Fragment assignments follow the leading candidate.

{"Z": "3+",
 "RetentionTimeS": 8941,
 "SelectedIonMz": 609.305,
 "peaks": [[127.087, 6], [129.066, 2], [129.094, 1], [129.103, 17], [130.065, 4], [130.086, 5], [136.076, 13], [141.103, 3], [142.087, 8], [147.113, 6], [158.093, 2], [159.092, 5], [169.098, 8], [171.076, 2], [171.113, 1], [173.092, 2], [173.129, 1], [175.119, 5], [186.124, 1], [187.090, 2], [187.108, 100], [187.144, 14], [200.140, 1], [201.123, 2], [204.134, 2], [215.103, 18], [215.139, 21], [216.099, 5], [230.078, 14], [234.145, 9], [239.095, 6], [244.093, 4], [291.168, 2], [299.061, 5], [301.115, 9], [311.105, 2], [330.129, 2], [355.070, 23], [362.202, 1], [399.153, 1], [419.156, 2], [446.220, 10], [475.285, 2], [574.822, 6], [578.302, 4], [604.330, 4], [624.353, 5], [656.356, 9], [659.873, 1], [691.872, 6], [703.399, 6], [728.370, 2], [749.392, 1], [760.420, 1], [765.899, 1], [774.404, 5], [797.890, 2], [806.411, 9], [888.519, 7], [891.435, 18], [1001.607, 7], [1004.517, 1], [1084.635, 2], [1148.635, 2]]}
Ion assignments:
147.113,y_1
234.145,y_2
362.202,y_3
475.285,y_4
604.330,y_5
703.399,y_6
888.519,y_7
1001.607,y_8
1148.635,y_9
574.822,y_9++
656.356,y_10++
691.872,y_11++
806.411,y_13++
215.103,b_2
330.129,b_3
129.103,y_1-H2O
130.086,y_1-NH3
173.092,y_3-NH3++
1084.635,y_9-CH4SO
624.353,y_10-CH4SO++
659.873,y_11-CH4SO++
774.404,y_13-CH4SO++
797.890,y_13-NH3++
187.108,a_2
216.099,int QS
230.078,int DN
301.115,int DNA
311.105,int YM(+15.99)
136.076,immonium Y
Assignment: DVDNAYM(+15.99)IK(+57.02)VELQSK (confidence 75%); else anything else (confidence 25%)

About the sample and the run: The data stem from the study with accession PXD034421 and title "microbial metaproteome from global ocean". organism=Escherichia coli. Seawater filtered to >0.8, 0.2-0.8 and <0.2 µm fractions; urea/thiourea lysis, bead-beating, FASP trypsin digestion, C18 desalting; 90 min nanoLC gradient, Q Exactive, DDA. The sample: material: seawater plankton. Proteolytic enzyme: trypsin. Note that the instrument was Q Exactive.